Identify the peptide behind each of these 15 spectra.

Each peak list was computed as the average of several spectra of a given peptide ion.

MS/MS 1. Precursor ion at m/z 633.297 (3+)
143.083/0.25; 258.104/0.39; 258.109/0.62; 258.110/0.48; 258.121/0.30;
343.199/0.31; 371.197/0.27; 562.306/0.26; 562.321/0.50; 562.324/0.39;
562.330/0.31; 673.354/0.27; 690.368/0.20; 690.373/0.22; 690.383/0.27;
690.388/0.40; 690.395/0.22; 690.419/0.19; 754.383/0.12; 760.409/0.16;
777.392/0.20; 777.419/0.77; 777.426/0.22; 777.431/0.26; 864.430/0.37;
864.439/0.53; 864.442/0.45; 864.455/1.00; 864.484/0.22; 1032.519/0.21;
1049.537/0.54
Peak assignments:
562.321,y5
690.373,y6 +Q
777.419,y7 +S
864.442,y8 +S
1049.537,y10 +GQ
143.083,b2 +AA
258.109,b3 +D
371.197,b4 +L
673.354,y6-NH3
760.409,y7-NH3
1032.519,y10-NH3
343.199,a4
Interpretation: AADLFDSEGQSSQSNTIK 0.90
Mods: none
Formula: C78H124N22O33
Share of listed intensity explained: 42%
Bonds covered: 8 of 17

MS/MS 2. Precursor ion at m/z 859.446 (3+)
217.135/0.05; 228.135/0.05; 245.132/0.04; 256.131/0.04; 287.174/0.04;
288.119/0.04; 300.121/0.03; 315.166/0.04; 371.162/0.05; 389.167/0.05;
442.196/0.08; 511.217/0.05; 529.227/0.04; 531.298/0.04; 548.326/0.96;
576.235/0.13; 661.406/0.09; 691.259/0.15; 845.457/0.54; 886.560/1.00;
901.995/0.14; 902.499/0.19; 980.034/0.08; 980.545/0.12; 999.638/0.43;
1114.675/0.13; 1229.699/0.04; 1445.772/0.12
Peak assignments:
548.326,y4
661.406,y5 +I
886.560,y7 +PK
999.638,y8 +L
1114.675,y9 +D
1229.699,y10 +D
1445.772,y12 +SE
845.457,y14^2 +PF
901.995,y15^2 +L
980.034,y17^2 +GV
389.167,b4
531.298,y4-NH3
256.131,b3-H2O
371.162,b4-H2O
442.196,b5-H2O
529.227,b6-H2O
217.135,internal-PF-CO
228.135,internal-AGV
245.132,internal-PF
288.119,internal-TDA
315.166,internal-SAGV
576.235,internal-PFSED
691.259,internal-PFSEDD
902.499,y15^2 13C
980.545,y17^2 13C
Interpretation: ATTDASAGVLPFSEDDLPKIPYLR 0.90
Mods: none
Formula: C116H182N28O38
Share of listed intensity explained: 97%
Bonds covered: 11 of 23

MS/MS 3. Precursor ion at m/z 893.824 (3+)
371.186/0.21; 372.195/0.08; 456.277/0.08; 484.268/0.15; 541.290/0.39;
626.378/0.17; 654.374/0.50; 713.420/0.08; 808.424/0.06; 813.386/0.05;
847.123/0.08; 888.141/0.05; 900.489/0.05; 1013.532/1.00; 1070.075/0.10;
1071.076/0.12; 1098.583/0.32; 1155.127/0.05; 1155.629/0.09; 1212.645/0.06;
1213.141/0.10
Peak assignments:
713.420,y6
808.424,y15^2
900.489,y17^2 +AI
1013.532,y19^2 +PE
1070.075,y20^2 +I
1098.583,y21^2 +G
1155.127,y22^2 +L
1212.645,y23^2 +D
371.186,b4
484.268,b5 +L
541.290,b6 +G
654.374,b7 +I
456.277,a5
626.378,a7
888.141,precursor-NH3^3
372.195,b4 13C
1155.629,y22^2 13C
1213.141,y23^2 13C
Interpretation: AAIDLGIPEAIHQHGGTATLPQIVTR 0.90
Mods: none
Formula: C118H195N35O36
Share of listed intensity explained: 94%
Bonds covered: 8 of 25

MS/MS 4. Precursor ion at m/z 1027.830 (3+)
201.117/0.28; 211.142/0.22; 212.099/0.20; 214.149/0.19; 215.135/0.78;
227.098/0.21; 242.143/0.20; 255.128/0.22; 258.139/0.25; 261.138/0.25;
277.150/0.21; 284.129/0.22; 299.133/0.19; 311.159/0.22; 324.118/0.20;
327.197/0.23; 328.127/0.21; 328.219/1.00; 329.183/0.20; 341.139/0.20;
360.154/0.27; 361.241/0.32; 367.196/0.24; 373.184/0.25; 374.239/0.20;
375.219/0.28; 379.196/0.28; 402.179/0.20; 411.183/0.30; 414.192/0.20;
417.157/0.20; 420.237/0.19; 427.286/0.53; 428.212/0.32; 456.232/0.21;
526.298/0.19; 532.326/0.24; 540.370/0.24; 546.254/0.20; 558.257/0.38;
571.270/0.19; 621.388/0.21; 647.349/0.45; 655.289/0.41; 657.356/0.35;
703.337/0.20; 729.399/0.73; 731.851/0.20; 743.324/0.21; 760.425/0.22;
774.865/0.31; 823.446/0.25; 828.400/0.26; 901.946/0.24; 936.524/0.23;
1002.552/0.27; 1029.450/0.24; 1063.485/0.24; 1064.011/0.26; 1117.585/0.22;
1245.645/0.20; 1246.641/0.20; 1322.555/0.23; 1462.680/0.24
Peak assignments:
532.326,y4
647.349,y5 +D
760.425,y6 +I
1002.552,y8 +EL
1117.585,y9 +D
1245.645,y11 +GA
703.337,y12^2 +C[Carbamidomethyl]
1462.680,y13 +G
731.851,y13^2
327.197,b4
456.232,b5 +E
571.270,b6 +D
828.400,b9 +SGL
1322.555,b13
1246.641,y11 13C
Interpretation: AALAEDSGLESDYILAGC[Carbamidomethyl]GADELIDLIMR 0.90
Mods: carbamidomethylation on C18
Formula: C131H213N33O48S2
Share of listed intensity explained: 20%
Bonds covered: 13 of 28

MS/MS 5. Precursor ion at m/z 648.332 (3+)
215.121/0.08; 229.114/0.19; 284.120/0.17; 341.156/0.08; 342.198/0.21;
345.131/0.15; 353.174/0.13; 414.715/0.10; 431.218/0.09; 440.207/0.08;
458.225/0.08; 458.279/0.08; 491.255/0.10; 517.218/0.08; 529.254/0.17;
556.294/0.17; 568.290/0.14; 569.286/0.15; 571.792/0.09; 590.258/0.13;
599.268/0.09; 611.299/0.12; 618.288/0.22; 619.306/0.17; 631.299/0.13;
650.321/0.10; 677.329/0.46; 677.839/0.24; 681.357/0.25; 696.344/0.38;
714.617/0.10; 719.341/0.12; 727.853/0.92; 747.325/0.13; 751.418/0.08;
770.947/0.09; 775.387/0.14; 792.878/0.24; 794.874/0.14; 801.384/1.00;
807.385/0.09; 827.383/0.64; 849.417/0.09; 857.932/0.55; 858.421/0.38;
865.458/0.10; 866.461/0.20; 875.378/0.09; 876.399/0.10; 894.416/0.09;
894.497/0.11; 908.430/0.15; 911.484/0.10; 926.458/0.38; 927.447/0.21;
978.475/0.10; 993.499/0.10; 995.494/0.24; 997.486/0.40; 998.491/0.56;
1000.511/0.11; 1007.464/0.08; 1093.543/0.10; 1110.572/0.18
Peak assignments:
568.290,y4
696.344,y5 +Q
827.383,y6 +M
926.458,y7 +V
997.486,y8 +A
1110.572,y9 +L
677.329,y11^2 +DQ
727.853,y12^2 +T
801.384,y13^2 +F
857.932,y14^2 +L
229.114,b2 +DL
342.198,b3 +L
1093.543,y9-NH3
611.299,y10-NH3^2
719.341,y12-NH3^2
792.878,y13-NH3^2
849.417,y14-NH3^2
345.131,internal-TDQ
458.225,internal-TDQL
677.839,y11^2 13C
858.421,y14^2 13C
927.447,y7 13C
Interpretation: DLLFTDQLAVMQHQQR 0.99
Mods: none
Formula: C84H135N25O26S
Share of listed intensity explained: 56%
Bonds covered: 10 of 15

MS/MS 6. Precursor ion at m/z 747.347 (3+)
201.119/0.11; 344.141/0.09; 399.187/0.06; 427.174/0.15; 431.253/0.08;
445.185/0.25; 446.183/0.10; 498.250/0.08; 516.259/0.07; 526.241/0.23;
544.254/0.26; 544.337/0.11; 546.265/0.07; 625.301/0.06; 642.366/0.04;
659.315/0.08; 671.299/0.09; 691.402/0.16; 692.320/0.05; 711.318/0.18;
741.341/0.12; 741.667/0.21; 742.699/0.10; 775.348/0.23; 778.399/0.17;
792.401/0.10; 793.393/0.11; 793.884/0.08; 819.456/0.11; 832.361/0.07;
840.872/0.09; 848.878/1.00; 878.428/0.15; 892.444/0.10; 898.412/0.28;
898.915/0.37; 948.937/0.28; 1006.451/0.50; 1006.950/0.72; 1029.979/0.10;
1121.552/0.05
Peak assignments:
778.399,y8
892.444,y9 +N
711.318,y13^2
775.348,y14^2 +Q
848.878,y15^2 +F
898.412,y16^2 +V
948.937,y17^2 +T
1006.451,y18^2 +D
671.299,y18^3
344.141,b3 +DLD
445.185,b4 +T
544.254,b5 +V
427.174,b4-H2O
526.241,b5-H2O
201.119,a2
516.259,a5
741.341,precursor-H2O^3
741.667,precursor-NH3^3
446.183,b4 13C
898.915,y16^2 13C
1006.950,y18^2 13C
Interpretation: DLDTVFQNDYHNPTFSAGAK 0.90
Mods: none
Formula: C99H142N26O34
Share of listed intensity explained: 76%
Bonds covered: 8 of 19

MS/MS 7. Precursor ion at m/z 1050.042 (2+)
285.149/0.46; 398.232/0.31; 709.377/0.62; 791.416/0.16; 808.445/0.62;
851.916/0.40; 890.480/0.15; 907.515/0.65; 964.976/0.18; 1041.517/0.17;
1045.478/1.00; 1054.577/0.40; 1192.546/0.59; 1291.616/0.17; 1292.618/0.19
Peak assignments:
1045.478,y9
1192.546,y10 +F
1291.616,y11 +V
964.976,y17^2
285.149,b3 +AVN
398.232,b4 +L
709.377,b7 +PDV
808.445,b8 +V
907.515,b9 +V
1054.577,b10 +F
791.416,b8-NH3
890.480,b9-NH3
1041.517,precursor-NH3^2
1292.618,y11 13C
Interpretation: AVNLPDVVVFPSSQDEVQR 0.90
Mods: none
Formula: C92H147N25O31
Share of listed intensity explained: 93%
Bonds covered: 7 of 18

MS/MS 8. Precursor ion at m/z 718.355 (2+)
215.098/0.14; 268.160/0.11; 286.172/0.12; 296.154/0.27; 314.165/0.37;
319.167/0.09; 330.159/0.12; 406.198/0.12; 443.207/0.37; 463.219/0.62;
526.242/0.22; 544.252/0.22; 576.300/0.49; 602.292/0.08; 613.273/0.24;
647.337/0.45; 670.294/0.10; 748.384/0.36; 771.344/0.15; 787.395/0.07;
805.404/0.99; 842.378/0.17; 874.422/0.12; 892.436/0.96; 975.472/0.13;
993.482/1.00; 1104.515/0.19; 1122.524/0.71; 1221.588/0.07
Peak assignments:
319.167,y3 +SGR
406.198,y4 +S
463.219,y5 +G
576.300,y6 +I
647.337,y7 +A
748.384,y8 +T
805.404,y9 +G
892.436,y10 +S
993.482,y11 +T
1122.524,y12 +E
1221.588,y13 +V
215.098,b2 +[Acetyl]-AT
314.165,b3 +V
443.207,b4 +E
544.252,b5 +T
787.395,y9-H2O
874.422,y10-H2O
975.472,y11-H2O
1104.515,y12-H2O
602.292,y13-H2O^2
296.154,b3-H2O
526.242,b5-H2O
613.273,b6-H2O
670.294,b7-H2O
771.344,b8-H2O
842.378,b9-H2O
286.172,a3
330.159,internal-TVE
Interpretation: [Acetyl]-ATVETSGTAIGSSGR 0.99
Mods: acetylation on the N-terminus
Formula: C57H98N18O25
Share of listed intensity explained: 99%
Bonds covered: 11 of 14

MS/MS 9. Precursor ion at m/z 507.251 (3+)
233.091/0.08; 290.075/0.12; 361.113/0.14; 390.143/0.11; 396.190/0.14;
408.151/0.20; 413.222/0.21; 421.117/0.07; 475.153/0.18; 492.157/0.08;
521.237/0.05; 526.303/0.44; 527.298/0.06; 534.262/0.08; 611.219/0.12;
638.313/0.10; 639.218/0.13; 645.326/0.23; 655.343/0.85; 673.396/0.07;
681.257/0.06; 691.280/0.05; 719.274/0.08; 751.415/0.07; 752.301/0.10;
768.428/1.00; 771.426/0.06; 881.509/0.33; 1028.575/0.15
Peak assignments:
413.222,y3 +THR
526.303,y4 +L
655.343,y5 +E
768.428,y6 +L
881.509,y7 +I
1028.575,y8 +F
361.113,b3 +AC[Carbamidomethyl]E
492.157,b4 +M
639.218,b5 +F
752.301,b6 +I
396.190,y3-NH3
638.313,y5-NH3
611.219,a5
290.075,internal-C[Carbamidomethyl]E
390.143,internal-EMF-H2O
408.151,internal-EMF
421.117,internal-C[Carbamidomethyl]EM
521.237,internal-EMFI
527.298,y4 13C
Interpretation: AC[Carbamidomethyl]EMFILELTHR 0.99
Mods: carbamidomethylation on C2
Formula: C66H106N18O19S2
Share of listed intensity explained: 82%
Bonds covered: 7 of 11

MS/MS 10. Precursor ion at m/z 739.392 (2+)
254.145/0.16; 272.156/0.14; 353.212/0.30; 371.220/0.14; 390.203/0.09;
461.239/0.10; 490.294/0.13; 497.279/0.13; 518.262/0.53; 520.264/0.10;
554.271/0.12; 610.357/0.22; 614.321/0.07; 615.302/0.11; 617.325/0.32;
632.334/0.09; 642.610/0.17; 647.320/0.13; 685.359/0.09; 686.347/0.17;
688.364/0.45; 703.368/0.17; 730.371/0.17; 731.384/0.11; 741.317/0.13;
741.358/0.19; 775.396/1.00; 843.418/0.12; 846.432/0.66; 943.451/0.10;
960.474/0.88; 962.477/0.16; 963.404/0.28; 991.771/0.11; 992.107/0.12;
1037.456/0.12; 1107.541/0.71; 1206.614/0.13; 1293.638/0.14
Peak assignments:
390.203,y4
461.239,y5 +A
518.262,y6 +G
617.325,y7 +V
688.364,y8 +A
775.396,y9 +S
846.432,y10 +A
960.474,y11 +N
1107.541,y12 +F
554.271,y12^2
1206.614,y13 +V
1293.638,y14 +S
647.320,y14^2
272.156,b3 +AIS
371.220,b4 +V
632.334,b6 +FN
703.368,b7 +A
254.145,b3-H2O
353.212,b4-H2O
614.321,b6-H2O
615.302,b6-NH3
685.359,b7-H2O
686.347,b7-NH3
843.418,b9-H2O
730.371,precursor-H2O^2
Interpretation: AISVFNASAVGAGSAR 0.99
Mods: none
Formula: C63H104N20O21
Share of listed intensity explained: 77%
Bonds covered: 11 of 15

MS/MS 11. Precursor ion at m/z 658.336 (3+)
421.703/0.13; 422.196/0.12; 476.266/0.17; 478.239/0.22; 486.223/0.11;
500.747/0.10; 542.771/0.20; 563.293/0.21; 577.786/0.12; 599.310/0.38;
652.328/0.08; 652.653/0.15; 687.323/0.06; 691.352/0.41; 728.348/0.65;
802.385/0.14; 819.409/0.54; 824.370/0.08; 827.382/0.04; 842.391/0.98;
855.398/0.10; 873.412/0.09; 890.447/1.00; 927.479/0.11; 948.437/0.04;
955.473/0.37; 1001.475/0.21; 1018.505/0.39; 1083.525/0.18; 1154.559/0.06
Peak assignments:
476.266,y4
563.293,y5 +S
691.352,y6 +Q
819.409,y7 +Q
890.447,y8 +A
1018.505,y9 +Q
873.412,y15^2
486.223,b4
599.310,b5 +L
728.348,b6 +E
842.391,b7 +N
421.703,b7^2
955.473,b8 +L
478.239,b8^2
1083.525,b9 +Q
1154.559,b10 +A
577.786,b10^2
802.385,y7-NH3
1001.475,y9-NH3
500.747,y9-H2O^2
824.370,b7-H2O
927.479,a8
652.328,precursor-H2O^3
652.653,precursor-NH3^3
Interpretation: AREELENLQAQQSSLEK 0.99
Mods: none
Formula: C81H137N25O32
Share of listed intensity explained: 93%
Bonds covered: 11 of 16

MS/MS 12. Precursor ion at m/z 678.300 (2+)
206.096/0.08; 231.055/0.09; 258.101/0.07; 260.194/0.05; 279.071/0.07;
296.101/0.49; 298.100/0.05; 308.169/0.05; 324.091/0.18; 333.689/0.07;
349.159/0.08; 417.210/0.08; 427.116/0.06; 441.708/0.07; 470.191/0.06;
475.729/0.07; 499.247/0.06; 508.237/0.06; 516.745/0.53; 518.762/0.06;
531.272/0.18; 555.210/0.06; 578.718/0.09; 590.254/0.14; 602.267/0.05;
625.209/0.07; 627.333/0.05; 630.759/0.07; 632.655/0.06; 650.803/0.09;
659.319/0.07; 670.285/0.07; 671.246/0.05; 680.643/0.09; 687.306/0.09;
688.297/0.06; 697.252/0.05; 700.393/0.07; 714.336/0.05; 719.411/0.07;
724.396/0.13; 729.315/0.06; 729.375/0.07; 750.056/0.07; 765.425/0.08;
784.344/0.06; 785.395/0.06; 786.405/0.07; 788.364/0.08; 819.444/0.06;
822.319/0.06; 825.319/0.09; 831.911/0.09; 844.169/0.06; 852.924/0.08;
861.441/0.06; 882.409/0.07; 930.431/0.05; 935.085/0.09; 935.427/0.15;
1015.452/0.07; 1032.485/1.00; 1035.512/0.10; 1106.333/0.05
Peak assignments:
531.272,y5
659.319,y6 +Q
788.364,y7 +E
935.427,y8 +F
1032.485,y9 +P
516.745,y9^2
324.091,b2 +C[Carbamidomethyl]Y
697.252,b5 +PFE
825.319,b6 +Q
1015.452,y9-NH3
508.237,y9-NH3^2
296.101,a2
258.101,internal-EQ
Interpretation: C[Carbamidomethyl]YPFEQPEGTK 0.99
Mods: carbamidomethylation on C1
Formula: C60H86N14O20S
Share of listed intensity explained: 46%
Bonds covered: 5 of 10

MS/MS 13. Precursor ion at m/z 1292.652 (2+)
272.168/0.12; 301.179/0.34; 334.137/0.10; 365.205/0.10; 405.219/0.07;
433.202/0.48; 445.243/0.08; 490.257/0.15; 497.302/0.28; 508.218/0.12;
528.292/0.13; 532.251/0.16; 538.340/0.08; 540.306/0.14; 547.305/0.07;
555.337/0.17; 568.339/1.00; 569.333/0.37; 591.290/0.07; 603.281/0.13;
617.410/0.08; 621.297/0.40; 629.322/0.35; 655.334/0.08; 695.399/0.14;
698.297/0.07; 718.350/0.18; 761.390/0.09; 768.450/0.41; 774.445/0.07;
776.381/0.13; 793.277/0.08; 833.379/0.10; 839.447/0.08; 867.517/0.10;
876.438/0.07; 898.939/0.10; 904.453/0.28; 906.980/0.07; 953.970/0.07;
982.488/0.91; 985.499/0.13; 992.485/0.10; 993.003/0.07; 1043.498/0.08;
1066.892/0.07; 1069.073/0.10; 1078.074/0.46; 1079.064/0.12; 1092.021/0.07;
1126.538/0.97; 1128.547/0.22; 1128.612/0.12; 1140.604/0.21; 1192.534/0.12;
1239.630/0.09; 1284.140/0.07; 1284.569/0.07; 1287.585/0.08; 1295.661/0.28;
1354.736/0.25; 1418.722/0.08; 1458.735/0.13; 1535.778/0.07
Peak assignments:
272.168,y2 +PR
833.379,y7
1126.538,y10 +PPV
1239.630,y11 +L
982.488,y19^2
490.257,b5
621.297,b6 +M
718.350,b7 +P
985.499,b10 +PAV
1458.735,b15
876.438,y17-H2O^2
603.281,b6-H2O
1284.140,precursor-NH3^2
Interpretation: AFLASMPPAVASMALPPVDMSDLPR 0.90
Mods: none
Formula: C115H186N28O33S3
Share of listed intensity explained: 29%
Bonds covered: 8 of 24

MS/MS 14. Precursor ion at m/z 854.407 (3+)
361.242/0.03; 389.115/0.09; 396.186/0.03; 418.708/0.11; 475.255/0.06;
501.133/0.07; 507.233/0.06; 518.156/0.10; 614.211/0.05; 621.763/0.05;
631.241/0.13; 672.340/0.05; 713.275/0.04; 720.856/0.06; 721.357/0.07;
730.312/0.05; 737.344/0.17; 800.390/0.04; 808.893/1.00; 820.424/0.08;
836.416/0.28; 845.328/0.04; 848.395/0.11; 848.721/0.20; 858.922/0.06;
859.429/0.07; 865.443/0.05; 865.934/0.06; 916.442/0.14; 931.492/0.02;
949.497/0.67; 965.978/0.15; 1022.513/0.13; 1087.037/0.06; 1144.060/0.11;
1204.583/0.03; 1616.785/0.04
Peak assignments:
361.242,y3 +TLK
1204.583,y10
720.856,y12^2 +HV
858.922,y14^2 +LY
916.442,y15^2 +D
965.978,y16^2 +V
1022.513,y17^2 +L
1087.037,y18^2 +E
1144.060,y19^2 +N
389.115,b3 +C[Carbamidomethyl]NN
518.156,b4 +E
631.241,b5 +L
730.312,b6 +V
845.328,b7 +D
501.133,b4-NH3
614.211,b5-NH3
713.275,b6-NH3
848.395,precursor-H2O^3
848.721,precursor-NH3^3
721.357,y12^2 13C
859.429,y14^2 13C
Interpretation: C[Carbamidomethyl]NNELVDLYHVEEEDDIITLK 0.90
Mods: carbamidomethylation on C1
Formula: C110H173N27O41S
Share of listed intensity explained: 39%
Bonds covered: 9 of 20

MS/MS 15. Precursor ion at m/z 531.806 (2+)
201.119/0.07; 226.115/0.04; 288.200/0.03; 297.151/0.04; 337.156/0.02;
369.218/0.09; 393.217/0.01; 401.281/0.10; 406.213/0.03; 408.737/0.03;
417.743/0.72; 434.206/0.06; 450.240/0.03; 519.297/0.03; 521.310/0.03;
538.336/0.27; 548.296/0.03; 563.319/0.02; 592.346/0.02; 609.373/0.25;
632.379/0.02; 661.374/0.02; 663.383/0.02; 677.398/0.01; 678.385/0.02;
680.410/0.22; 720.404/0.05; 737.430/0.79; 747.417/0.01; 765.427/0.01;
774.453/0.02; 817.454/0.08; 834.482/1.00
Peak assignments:
288.200,y2 +LR
401.281,y3 +L
538.336,y4 +H
609.373,y5 +A
680.410,y6 +A
737.430,y7 +G
369.218,y7^2
834.482,y8 +P
417.743,y8^2
521.310,y4-NH3
592.346,y5-NH3
663.383,y6-NH3
720.404,y7-NH3
817.454,y8-NH3
201.119,a2
226.115,internal-PGA
297.151,internal-PGAA
337.156,internal-GAAH
393.217,internal-AAHL
434.206,internal-PGAAH
Interpretation: DIPGAAHLLR 0.99
Mods: none
Formula: C47H79N15O13
Share of listed intensity explained: 93%
Bonds covered: 7 of 9

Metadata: Organism(s): Zea mays. Precursors were fragmented using CID.